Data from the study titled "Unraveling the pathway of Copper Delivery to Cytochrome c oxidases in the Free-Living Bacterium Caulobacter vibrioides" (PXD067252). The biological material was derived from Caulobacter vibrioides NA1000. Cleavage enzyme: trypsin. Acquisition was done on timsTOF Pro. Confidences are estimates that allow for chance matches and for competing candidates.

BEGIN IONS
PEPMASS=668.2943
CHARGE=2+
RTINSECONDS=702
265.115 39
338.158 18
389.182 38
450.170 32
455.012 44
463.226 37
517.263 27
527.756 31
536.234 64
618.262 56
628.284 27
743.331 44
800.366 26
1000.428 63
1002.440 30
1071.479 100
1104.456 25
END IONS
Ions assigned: y7 (743.331), y8 +G (800.366), y10 +AE (1000.428), y11 +A (1071.479), b2 +TY (265.115), b5 +AAE (536.234), b4-H2O (389.182)
Sequence: TYAAEGDGHEASK
ID confidence: leaning
Lower-ranked matches: none in contention